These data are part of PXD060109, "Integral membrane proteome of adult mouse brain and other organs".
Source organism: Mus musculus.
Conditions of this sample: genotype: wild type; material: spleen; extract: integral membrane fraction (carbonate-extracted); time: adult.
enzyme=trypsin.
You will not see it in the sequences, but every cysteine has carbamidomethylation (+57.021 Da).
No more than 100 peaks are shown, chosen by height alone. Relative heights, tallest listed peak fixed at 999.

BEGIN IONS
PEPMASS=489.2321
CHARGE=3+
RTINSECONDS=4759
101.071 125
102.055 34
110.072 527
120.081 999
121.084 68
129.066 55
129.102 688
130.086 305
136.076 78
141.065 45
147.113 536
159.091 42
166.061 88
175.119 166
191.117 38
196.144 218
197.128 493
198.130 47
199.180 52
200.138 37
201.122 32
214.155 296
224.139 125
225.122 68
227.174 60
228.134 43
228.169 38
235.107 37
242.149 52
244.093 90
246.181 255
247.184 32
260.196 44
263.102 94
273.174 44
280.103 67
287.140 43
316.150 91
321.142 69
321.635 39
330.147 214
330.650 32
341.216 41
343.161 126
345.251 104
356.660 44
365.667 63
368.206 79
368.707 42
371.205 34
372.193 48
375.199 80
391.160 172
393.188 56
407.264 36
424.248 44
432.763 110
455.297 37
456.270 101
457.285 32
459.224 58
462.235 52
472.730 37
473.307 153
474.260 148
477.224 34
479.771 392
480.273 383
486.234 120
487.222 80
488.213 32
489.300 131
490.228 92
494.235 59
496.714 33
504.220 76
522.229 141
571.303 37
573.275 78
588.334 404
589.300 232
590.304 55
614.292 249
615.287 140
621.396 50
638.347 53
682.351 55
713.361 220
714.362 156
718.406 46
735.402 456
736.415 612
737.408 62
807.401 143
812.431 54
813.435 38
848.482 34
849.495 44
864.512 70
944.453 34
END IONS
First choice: (fo)-HNLEHAFDVAER (0.85)
Modified residues: formylation on the N-terminus; Calculated monoisotopic mass: 1464.6746 Da; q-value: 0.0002; Protein match: Spectrin beta chain, erythrocytic (Sptb, P15508); Residues: 232-243; Order not fixed by the main ion series: A10-E11
Labelled peaks: 175.12 [y(1)] | 375.20 [y(3)] | 474.26 [y(4)] | 589.30 [y(5)] | 807.40 [y(7)] | 944.45 [y(8)] | 472.73 [y(8)^2] | 166.06 [b(1)] | 280.10 [b(2)] | 393.19 [b(3)] | 522.23 [b(4)] | 330.15 [b(5)^2] | 365.67 [b(6)^2] | 496.71 [b(8)^2] | 287.14 [y(2)-NH3] | 504.22 [b(4)-H2O] | 321.14 [b(5)-H2O^2] | 321.64 [b(5)-NH3^2] | 356.66 [b(6)-H2O^2] | 494.24 [a(4)] | 102.06 [E immonium] | 110.07 [H immonium] | 120.08 [F immonium] | 121.08 [F immonium M+1] | 330.65 [b(5)^2 M+1] | 590.30 [y(5) M+1]